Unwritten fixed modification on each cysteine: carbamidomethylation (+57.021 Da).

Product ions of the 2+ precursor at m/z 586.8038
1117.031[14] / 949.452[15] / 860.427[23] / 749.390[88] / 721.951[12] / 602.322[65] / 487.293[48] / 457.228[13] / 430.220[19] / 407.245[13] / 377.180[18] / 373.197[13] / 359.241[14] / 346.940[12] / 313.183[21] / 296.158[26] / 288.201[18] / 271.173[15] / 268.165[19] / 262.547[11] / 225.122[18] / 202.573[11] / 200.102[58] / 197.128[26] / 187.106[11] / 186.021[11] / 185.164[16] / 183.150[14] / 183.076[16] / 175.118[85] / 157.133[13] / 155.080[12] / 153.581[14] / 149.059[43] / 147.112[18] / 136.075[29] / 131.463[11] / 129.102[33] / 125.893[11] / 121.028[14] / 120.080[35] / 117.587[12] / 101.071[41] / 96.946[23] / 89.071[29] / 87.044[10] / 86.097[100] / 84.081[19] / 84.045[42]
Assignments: 175.118 [y1], 288.201 [y2], 359.241 [y3], 487.293 [y4], 602.322 [y5], 749.390 [y6], 225.122 [b2], 296.158 [b3], 271.173 [y2-NH3], 860.427 [y7-NH3], 430.220 [y7-H2O++], 84.045 [a1], 197.128 [a2], 268.165 [a3], 200.102 [int(AQ)], 313.183 [int(LAQ)], 86.097 [imm(L/I)], 101.071 [imm(Q)], 120.080 [imm(F)]
Ranked matches:
#1 (pyro)-QLAQFDQAIR [99%]
Molecular formula: C52H81N15O16 | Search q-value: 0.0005 | Source protein: Alanine racemase (alr, A0A0K2GBC5) | Taxon: Nitrospira moscoviensis | Observed mass: 1171.593 Da

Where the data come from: Sample origin: Nitrospira moscoviensis. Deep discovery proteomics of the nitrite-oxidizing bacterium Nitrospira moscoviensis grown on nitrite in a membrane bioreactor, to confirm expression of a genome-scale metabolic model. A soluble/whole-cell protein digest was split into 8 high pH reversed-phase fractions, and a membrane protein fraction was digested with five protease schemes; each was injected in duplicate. Sample conditions: run type: fraction series; strain: M-1; genome: NZ_CP011801.1; material: cells; medium: NOB mineral salts medium with nitrite; setting: membrane bioreactor, steady state; extract: soluble protein fraction, high pH reversed-phase fractionated; fraction: high pH fraction 4. Digest: trypsin. Mass spectrometer: Q Exactive.